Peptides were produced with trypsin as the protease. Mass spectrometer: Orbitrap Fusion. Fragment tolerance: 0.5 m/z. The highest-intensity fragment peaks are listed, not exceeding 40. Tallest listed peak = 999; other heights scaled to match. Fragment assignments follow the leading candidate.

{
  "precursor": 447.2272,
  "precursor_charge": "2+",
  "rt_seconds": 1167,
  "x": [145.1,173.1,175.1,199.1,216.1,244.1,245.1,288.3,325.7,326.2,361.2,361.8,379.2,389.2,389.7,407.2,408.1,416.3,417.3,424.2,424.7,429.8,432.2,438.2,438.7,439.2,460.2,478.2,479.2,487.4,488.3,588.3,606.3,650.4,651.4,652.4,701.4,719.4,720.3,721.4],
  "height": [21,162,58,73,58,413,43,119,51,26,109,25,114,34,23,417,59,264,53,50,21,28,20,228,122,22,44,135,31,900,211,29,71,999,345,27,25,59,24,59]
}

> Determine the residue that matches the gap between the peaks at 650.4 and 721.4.
The spacing comes out at 71.0. That corresponds to alanine (A), residue mass 71.0.

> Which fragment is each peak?
- 175.1: y1
- 288.3: y2
- 416.3: y3
- 487.4: y4
- 650.4: y5
- 325.7: y5++
- 721.4: y6
- 361.2: y6++
- 389.7: y7++
- 173.1: b2
- 244.1: b3
- 407.2: b4
- 478.2: b5
- 606.3: b6
- 719.4: b7
- 389.2: b4-H2O
- 460.2: b5-H2O
- 588.3: b6-H2O
- 701.4: b7-H2O
- 145.1: a2
- 216.1: a3
- 379.2: a4
- 438.2: precursor-H2O++
- 408.1: b4 13C
- 417.3: y3 13C
- 479.2: b5 13C
- 488.3: y4 13C
- 651.4: y5 13C
- 720.3: b7 13C

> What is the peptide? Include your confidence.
{"DGAYAQLR": 0.99}

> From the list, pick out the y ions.
y1, y2, y3, y4, y5, y6 and y7.

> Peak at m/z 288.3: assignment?
The m/z 288.3 peak is y2, meaning the last 2 residues (LR), charge 1+.

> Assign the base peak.
The ion observed at m/z 650.4 is y5. It represents the last 5 residues (YAQLR), charge 1+.